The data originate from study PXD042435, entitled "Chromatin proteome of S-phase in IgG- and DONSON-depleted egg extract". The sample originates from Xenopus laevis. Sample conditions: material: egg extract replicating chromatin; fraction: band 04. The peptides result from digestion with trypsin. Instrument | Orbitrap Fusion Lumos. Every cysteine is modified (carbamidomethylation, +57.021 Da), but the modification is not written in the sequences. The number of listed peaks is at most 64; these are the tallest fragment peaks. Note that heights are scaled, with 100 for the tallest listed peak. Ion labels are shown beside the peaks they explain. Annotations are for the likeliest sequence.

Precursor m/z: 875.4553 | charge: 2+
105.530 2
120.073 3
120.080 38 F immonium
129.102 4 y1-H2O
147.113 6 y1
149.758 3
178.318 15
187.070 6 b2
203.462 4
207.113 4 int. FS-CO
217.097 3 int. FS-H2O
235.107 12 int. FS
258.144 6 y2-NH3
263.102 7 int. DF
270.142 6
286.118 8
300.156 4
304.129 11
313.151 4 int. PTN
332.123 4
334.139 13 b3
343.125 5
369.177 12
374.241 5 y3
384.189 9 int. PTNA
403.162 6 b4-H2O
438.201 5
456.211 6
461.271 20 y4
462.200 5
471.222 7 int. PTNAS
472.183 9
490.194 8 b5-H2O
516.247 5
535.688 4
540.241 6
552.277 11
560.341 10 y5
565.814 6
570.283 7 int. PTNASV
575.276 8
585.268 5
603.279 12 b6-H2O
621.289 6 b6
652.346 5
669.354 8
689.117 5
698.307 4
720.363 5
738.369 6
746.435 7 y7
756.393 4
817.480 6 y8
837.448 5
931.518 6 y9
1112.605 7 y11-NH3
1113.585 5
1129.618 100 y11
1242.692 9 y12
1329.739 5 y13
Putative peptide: ADFSSLPTNASVVSVQK
Probability: 0.99
Alternatives: none in contention
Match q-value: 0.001; Observed mass: 1748.896 Da; Order not shown by the fragments: A1-D2, P7-T8, S11-V12, V15-Q16